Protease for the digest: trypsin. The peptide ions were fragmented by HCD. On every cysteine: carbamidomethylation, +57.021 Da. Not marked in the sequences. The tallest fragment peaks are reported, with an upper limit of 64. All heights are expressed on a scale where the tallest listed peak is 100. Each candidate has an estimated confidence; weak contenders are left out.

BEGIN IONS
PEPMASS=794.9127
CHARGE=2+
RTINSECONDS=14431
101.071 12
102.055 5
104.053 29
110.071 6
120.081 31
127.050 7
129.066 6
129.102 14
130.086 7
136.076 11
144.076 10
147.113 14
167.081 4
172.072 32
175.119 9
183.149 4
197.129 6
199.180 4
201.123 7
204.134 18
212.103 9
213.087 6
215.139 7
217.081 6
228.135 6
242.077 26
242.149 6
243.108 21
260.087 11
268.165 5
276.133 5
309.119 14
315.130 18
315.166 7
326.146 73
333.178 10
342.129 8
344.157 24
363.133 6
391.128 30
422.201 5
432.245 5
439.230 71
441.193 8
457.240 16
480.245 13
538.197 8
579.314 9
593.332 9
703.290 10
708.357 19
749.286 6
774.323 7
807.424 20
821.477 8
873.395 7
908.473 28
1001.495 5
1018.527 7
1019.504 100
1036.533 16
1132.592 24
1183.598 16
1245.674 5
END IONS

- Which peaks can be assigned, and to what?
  {"147.113": "y1+", "432.245": "y4+", "579.314": "y5+", "807.424": "y7+", "1019.504": "y9+", "1132.592": "y10+", "1245.674": "y11+", "172.072": "b1+", "243.108": "b2+", "344.157": "b3+", "457.240": "b4+", "129.102": "y1-H2O+", "130.086": "y1-NH3+", "1001.495": "y9-H2O+", "326.146": "b3-H2O+", "439.230": "b4-H2O+", "144.076": "a1+", "197.129": "int. TL-H2O", "213.087": "int. PD", "215.139": "int. TL", "342.129": "int. PDE", "703.290": "int. PDEVFD", "101.071": "imm. Q", "102.055": "imm. E", "120.081": "imm. F"}

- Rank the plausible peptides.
  [Carbamyl]-QATLIPDEVFDAVK, probability 0.90

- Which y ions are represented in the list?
  y1, y4, y5, y7, y9, y10 and y11.

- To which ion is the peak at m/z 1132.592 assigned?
  The peak at m/z 1132.592 belongs to y10+, i.e. the last 10 residues (IPDEVFDAVK), charge 1+.

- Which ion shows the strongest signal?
  m/z 1019.504 is due to y9+, that is, the last 9 residues (PDEVFDAVK), charge 1+.